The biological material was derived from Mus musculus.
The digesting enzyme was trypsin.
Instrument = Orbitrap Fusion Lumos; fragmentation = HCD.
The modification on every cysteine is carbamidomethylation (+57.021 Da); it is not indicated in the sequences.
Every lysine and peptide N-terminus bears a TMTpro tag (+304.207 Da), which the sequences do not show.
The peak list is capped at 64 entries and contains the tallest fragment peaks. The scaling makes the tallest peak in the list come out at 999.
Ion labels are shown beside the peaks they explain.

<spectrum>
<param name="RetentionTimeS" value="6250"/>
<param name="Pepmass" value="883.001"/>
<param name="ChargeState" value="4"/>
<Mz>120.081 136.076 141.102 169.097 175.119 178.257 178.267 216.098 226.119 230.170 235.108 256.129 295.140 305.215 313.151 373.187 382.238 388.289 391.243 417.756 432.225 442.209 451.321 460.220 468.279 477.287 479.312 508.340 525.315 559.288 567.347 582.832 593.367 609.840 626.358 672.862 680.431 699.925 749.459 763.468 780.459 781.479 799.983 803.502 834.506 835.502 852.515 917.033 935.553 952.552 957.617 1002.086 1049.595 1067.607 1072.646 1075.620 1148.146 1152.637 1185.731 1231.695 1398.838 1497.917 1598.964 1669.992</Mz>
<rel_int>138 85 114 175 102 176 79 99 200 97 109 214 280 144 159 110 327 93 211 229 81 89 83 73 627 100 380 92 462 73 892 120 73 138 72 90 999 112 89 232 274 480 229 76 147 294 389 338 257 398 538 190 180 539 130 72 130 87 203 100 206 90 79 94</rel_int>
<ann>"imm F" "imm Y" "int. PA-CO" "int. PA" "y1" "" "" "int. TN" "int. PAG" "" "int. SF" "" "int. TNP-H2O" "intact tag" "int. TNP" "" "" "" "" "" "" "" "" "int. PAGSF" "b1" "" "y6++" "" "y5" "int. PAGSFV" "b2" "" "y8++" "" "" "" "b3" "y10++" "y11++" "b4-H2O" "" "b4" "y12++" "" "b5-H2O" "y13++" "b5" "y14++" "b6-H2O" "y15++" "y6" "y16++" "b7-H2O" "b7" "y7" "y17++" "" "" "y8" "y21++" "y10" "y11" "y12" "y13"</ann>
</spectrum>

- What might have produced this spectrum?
  YVITATNPAGSFVAYATVNVLDKPGPVR, firm

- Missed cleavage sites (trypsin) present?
  Zero.